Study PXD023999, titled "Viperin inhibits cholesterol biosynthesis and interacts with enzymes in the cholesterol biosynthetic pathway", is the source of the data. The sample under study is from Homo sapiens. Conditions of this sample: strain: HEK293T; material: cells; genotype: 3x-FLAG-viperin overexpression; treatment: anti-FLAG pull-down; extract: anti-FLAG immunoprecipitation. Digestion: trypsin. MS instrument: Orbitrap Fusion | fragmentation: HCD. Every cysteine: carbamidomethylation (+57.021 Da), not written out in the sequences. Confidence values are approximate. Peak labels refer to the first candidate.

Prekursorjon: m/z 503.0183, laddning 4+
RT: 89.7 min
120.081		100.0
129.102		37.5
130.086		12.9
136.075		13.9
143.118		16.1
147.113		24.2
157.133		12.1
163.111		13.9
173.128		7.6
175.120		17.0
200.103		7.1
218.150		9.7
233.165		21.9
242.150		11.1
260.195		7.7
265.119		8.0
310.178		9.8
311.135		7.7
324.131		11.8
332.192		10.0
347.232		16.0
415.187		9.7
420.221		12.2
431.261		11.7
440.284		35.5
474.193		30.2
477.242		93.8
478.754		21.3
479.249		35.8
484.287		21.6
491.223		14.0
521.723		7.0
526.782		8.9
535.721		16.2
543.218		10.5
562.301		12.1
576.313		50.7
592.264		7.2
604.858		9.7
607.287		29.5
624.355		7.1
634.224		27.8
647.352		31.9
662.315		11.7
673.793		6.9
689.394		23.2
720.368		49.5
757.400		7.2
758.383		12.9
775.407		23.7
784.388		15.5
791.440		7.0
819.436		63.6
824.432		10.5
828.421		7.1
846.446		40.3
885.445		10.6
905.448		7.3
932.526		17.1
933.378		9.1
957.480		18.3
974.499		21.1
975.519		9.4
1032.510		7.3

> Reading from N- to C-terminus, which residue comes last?
Lysine, written K.

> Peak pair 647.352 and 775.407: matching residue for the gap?
The two peaks differ by 128.055; this matches glutamine (Q), residue mass 128.059.

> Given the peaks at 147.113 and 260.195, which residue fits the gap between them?
Measured gap 113.082 versus residue mass 113.084: a match to leucine or isoleucine (L/I).

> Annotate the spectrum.
- y1, 147.113
- y2, 260.195
- y3, 347.232
- y4, 484.287
- y7, 846.446
- y8, 974.499
- b5, 647.352
- b6, 775.407
- y1-H2O, 129.102
- y1-NH3, 130.086
- y7-H2O, 828.421
- y8-NH3, 957.480
- y8-H2O(2+), 478.754
- y8-NH3(2+), 479.249
- b6-H2O, 757.400
- b6-NH3, 758.383
- b7-NH3, 905.448
- QAQY internal, 491.223
- immonium F, 120.081
- immonium Y, 136.075

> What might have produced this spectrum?
IKEEFQFLQAQYHSLK
Match confidence: near certain
Other contenders: n/a

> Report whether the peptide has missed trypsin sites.
Missed cleavage count: 1; located after K2.

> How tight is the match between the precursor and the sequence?
The mass error is +1.1 ppm, as the calculated m/z is 503.0177.